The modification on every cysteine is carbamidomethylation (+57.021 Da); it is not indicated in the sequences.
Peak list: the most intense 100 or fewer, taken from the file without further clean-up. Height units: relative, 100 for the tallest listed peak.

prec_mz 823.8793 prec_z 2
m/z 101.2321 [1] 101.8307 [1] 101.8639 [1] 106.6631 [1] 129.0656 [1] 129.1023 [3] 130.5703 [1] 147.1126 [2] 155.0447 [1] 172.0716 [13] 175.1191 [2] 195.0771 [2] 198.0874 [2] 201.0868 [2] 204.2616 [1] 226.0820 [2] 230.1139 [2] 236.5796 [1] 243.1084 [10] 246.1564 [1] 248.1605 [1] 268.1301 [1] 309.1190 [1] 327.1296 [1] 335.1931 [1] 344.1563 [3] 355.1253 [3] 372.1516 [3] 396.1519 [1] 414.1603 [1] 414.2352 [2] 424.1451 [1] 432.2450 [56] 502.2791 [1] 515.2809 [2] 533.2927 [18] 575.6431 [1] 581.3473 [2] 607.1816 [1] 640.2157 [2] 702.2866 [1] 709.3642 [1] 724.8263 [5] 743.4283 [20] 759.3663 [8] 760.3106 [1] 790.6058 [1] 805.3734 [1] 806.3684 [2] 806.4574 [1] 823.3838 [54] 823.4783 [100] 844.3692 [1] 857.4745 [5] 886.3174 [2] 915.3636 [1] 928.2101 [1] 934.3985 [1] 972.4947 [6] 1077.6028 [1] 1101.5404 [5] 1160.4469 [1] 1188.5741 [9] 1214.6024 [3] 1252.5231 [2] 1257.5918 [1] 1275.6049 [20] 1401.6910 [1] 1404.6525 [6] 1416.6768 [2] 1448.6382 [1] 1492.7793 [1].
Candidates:
  GNAESSEDNPITPSTK - very high
PTMs: none
Formula: C66H107N19O30
Intensity explained: 48%
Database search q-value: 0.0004
Ion assignments: 147.1126 y1 +K; 248.1605 y2 +T; 335.1931 y3 +S; 432.2450 y4 +P; 533.2927 y5 +T; 743.4283 y7 +PI; 857.4745 y8 +N; 972.4947 y9 +D; 1101.5404 y10 +E; 1188.5741 y11 +S; 1275.6049 y12 +S; 1404.6525 y13 +E; 172.0716 b2 +GN; 243.1084 b3 +A; 372.1516 b4 +E; 129.1023 y1-H2O; 414.2352 y4-H2O; 515.2809 y5-H2O; 1257.5918 y12-H2O; 155.0447 b2-NH3; 226.0820 b3-NH3; 355.1253 b4-NH3; 886.3174 b9-H2O; 344.1563 a4; 201.0868 int AE; 327.1296 int DNP

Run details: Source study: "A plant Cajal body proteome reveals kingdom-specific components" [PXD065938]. The sample analysed here came from Nicotiana benthamiana. Recorded for this sample: material: leaf nuclear fractions and isolated Cajal bodies; extract: fluorescence-activated sorted nuclei and particles, crosslink reversed; method: label-free, Orbitrap Exploris 480, top20 HCD; pooled peak list. Digest: trypsin. Fragment m/z values are singly charged equivalents where a charge could be assigned, and as recorded otherwise.